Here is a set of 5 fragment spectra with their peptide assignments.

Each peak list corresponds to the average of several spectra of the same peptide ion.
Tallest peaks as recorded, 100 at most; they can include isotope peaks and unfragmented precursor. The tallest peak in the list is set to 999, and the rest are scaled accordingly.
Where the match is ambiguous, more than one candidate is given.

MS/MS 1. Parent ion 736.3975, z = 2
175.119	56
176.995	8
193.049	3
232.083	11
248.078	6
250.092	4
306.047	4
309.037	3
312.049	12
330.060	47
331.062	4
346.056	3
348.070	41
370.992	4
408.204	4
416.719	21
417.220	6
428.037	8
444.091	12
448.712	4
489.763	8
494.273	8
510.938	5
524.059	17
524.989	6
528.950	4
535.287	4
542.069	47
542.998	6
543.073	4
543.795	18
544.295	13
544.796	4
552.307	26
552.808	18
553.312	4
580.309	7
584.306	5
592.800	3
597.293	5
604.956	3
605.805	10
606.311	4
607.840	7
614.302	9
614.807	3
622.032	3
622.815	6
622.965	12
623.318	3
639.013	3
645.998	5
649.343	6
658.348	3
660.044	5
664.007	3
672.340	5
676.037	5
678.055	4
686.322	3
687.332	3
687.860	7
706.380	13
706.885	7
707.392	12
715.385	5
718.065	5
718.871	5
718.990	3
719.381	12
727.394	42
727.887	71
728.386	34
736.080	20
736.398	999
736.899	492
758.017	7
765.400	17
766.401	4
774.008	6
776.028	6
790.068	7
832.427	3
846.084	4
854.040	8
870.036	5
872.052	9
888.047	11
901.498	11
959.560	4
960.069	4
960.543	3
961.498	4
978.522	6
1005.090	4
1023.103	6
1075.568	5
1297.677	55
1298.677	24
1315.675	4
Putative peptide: KVHEGRPHIQDR
Match confidence: very high
Chemical formula: C62H102N24O18
Explained intensity: 73%
Peak annotations: y1 at 175.119; y8 2+ at 489.763; b4 at 494.273; y10-NH3 2+ at 614.302; y10-NH3 2+ M+1 at 614.807; y10 2+ at 622.815; y10 2+ M+1 at 623.318; b11 2+ at 649.343; prec-H2O 2+ at 727.394; prec-NH3 2+ at 727.887; prec-NH3 2+ M+1 at 728.386; prec 2+ at 736.398; prec 2+ M+1 at 736.899; y6 at 765.400; y6 M+1 at 766.401; y8-NH3 at 961.498; y8 at 978.522; b11 at 1297.677; b11 M+1 at 1298.677

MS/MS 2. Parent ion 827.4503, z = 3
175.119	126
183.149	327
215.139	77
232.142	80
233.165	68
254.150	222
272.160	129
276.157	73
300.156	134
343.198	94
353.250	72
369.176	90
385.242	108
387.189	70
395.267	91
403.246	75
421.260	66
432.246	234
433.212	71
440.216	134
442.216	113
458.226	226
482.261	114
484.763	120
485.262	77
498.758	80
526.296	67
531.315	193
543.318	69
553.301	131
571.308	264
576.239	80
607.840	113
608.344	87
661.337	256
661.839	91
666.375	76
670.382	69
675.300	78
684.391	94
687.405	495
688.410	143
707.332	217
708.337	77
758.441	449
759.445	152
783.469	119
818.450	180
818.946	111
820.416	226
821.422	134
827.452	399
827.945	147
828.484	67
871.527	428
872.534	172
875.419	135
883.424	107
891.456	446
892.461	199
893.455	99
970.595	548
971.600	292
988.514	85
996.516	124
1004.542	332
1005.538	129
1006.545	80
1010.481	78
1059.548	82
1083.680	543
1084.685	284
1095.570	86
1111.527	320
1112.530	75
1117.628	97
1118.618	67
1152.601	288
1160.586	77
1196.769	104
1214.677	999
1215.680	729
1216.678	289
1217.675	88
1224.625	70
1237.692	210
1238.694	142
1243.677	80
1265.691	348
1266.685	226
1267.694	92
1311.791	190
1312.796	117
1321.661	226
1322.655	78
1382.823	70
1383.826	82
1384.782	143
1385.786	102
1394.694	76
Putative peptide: LEGRDPN(+0.98)TLVGLPLIALC(+57.02)QMLR
Match confidence: high
Chemical formula: C108H186N30O32S2
Explained intensity: 33%
Peak annotations: y1 at 175.119; a2 at 215.139; a3 at 272.160; b3 at 300.156; int(PLIA) at 395.267; int(PN(+0.98)TLV) at 526.296; y10 2+ at 607.840; y10 2+ M+1 at 608.344; y5 at 707.332; y5 M+1 at 708.337; y6 at 820.416; y6 M+1 at 821.422; prec 3+ at 827.452; y7 at 891.456; y7 M+1 at 892.461; y7 M+2 at 893.455; y8 at 1004.542; y8 M+1 at 1005.538; y8 M+2 at 1006.545; y9 at 1117.628; y9 M+1 at 1118.618; y10 at 1214.677; y10 M+1 at 1215.680; y10 M+2 at 1216.678; y10 M+3 at 1217.675; y12 at 1384.782; y12 M+1 at 1385.786

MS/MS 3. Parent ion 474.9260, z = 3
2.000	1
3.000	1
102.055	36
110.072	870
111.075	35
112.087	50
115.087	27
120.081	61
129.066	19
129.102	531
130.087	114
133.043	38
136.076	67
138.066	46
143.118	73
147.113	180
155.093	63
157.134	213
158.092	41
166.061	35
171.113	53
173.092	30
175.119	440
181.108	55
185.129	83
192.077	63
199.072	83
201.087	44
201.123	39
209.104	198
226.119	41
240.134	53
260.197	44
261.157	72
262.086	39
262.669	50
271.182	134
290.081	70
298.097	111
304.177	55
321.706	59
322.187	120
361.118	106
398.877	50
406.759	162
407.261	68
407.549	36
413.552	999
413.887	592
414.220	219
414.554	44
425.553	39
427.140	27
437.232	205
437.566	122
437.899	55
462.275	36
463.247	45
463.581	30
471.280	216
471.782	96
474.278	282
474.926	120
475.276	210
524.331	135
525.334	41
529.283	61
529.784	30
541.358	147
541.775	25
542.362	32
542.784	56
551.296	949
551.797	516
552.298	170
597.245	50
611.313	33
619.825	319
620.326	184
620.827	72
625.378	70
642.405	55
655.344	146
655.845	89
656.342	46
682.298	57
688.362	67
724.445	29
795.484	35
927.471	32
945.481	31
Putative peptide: LAHC(+57.02)EAVTPIRR
Match confidence: very high
Chemical formula: C60H103N21O17S
Explained intensity: 79%
Peak annotations: imm(E) at 102.055; imm(H) at 110.072; imm(H) M+1 at 111.075; imm(R-NH3) at 112.087; imm(C(cam)) at 133.043; int(AV-CO) at 143.118; a2 at 157.134; y1-NH3 at 158.092; int(AV) at 171.113; int(EA-CO) at 173.092; y1 at 175.119; int(AH-CO) at 181.108; b2 at 185.129; int(EA) at 201.087; int(VT) at 201.123; int(AH) at 209.104; int(C(+57.02)E-CO) at 262.086; y4-NH3 2+ at 262.669; y4 2+ at 271.182; int(C(+57.02)E) at 290.081; int(HC(+57.02)) at 298.097; b3-H2O at 304.177; y5 2+ at 321.706; b3 at 322.187; int(C(+57.02)EA) at 361.118; y7 2+ at 406.759; y7 2+ M+1 at 407.261; y10 3+ at 413.552; y10 3+ M+1 at 413.887; y10 3+ M+2 at 414.220; y10 3+ M+3 at 414.554; int(HC(+57.02)E) at 427.140; y11 3+ at 437.232; y11 3+ M+1 at 437.566; y11 3+ M+2 at 437.899; y8-H2O 2+ at 462.275; y8 2+ at 471.280; y8 2+ M+1 at 471.782; prec 3+ at 474.926; y4-NH3 at 524.331; y4-NH3 M+1 at 525.334; y4 at 541.358; y4 M+1 at 542.362; y9-NH3 2+ at 542.784; y9 2+ at 551.296; y9 2+ M+1 at 551.797; y9 2+ M+2 at 552.298; y10-NH3 2+ at 611.313; y10 2+ at 619.825; y10 2+ M+1 at 620.326; y10 2+ M+2 at 620.827; y5-NH3 at 625.378; y5 at 642.405; y11 2+ at 655.344; y11 2+ M+1 at 655.845; y11 2+ M+2 at 656.342; b6 at 682.298; y6-NH3 at 724.445; y7-NH3 at 795.484

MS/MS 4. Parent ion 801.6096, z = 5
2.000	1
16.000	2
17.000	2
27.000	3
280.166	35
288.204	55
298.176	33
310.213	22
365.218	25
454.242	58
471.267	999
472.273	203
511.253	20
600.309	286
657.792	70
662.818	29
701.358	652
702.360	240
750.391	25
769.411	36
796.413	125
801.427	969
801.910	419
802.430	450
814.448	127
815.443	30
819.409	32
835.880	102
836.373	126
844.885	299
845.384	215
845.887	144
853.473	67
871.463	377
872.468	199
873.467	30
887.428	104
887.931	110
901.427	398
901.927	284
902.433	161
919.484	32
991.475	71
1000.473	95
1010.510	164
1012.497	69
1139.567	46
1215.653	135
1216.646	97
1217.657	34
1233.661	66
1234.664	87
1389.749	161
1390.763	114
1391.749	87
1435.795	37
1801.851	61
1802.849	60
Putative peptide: LFNNKPDEHLDYSDIPTVVFSHPPIGTVGLTEPQAR
Match confidence: high
Chemical formula: C181H275N47O56
Explained intensity: 60%
Peak annotations: int(PTV-H2O) at 280.166; int(PTV) at 298.176; int(PPIG) at 365.218; y4-NH3 at 454.242; y4 at 471.267; y4 M+1 at 472.273; y5 at 600.309; y6 at 701.358; y6 M+1 at 702.360; y7 at 814.448; y7 M+1 at 815.443; b14-H2O 2+ at 835.880; b14-NH3 2+ at 836.373; b14 2+ at 844.885; b14 2+ M+1 at 845.384; b14 2+ M+2 at 845.887; y8 at 871.463; y8 M+1 at 872.468; y8 M+2 at 873.467; b15 2+ at 901.427; b15 2+ M+1 at 901.927; b15 2+ M+2 at 902.433; b17-H2O 2+ at 991.475; b17 2+ at 1000.473; y14 at 1435.795; b15 at 1801.851; b15 M+1 at 1802.849

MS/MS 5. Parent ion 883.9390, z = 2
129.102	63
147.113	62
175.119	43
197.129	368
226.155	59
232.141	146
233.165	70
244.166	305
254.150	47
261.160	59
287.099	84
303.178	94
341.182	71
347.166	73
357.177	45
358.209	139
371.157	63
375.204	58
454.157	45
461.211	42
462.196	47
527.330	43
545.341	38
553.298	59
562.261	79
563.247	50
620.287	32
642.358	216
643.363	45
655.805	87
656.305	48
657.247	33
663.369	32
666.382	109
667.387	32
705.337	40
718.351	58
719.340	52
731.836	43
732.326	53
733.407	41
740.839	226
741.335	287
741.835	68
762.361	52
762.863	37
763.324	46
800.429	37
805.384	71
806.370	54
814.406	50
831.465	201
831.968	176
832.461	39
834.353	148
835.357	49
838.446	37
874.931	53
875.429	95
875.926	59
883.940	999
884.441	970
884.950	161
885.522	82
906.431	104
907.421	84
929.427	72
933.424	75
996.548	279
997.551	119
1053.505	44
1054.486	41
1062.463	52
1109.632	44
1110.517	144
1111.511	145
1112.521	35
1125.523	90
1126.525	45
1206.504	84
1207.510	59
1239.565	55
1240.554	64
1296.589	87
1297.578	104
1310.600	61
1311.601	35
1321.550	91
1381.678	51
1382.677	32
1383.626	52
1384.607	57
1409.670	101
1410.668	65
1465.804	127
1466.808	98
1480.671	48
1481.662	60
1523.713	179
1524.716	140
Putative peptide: KRLEN(+0.98)GDDYFAVNPK
Match confidence: very high
Chemical formula: C78H119N21O26
Explained intensity: 46%
Peak annotations: y1-H2O at 129.102; y1 at 147.113; y2-H2O at 226.155; y2 at 244.166; y3-NH3 at 341.182; y3 at 358.209; b4 at 527.330; b10 2+ at 620.287; b5 at 642.358; b5 M+1 at 643.363; b11 2+ at 655.805; b11 2+ M+1 at 656.305; b12 2+ at 705.337; b13 2+ at 762.361; b13 2+ M+1 at 762.863; b7 at 814.406; y7 at 838.446; prec-H2O 2+ at 874.931; prec-NH3 2+ at 875.429; prec-NH3 2+ M+1 at 875.926; prec 2+ at 883.940; prec 2+ M+1 at 884.441; prec 2+ M+2 at 884.950; b8 at 929.427; y10 at 1125.523; y10 M+1 at 1126.525; b10 at 1239.565; y11 at 1240.554; b11 at 1310.600; b11 M+1 at 1311.601; a12 at 1381.678; a12 M+1 at 1382.677; b12 at 1409.670; b12 M+1 at 1410.668; b13 at 1523.713; b13 M+1 at 1524.716

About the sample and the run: The sample originates from Escherichia coli. Fragment ions were generated by HCD.